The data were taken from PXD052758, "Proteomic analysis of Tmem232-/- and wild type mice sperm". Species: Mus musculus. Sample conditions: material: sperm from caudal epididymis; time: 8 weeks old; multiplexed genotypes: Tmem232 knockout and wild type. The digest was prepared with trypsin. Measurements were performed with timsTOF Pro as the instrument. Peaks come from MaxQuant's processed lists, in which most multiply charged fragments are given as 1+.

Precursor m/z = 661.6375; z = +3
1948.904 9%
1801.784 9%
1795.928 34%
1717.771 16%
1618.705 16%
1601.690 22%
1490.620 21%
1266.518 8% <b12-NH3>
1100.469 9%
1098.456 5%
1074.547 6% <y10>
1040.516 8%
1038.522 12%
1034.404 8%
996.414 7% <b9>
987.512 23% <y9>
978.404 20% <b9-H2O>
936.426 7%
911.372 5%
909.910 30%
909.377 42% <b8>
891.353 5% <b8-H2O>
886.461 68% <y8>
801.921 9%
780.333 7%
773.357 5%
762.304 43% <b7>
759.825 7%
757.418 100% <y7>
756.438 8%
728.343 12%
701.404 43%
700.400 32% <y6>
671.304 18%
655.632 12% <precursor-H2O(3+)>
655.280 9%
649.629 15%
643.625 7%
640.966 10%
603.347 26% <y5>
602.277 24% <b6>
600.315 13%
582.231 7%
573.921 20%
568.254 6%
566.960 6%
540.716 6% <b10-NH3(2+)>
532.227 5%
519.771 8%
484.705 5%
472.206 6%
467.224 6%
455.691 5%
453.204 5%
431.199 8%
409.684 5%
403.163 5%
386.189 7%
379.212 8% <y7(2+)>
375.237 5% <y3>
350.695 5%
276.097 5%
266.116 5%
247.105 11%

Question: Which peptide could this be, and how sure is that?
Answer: AADKDTC(+57.02)FSTEGPN(+0.98)LVTR - 95%

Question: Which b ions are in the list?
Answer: b6, b7, b8 and b9.

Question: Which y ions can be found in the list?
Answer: y3, y5, y6, y7, y8, y9 and y10.

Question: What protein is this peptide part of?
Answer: Albumin (Alb, P07724), residues 585 to 602.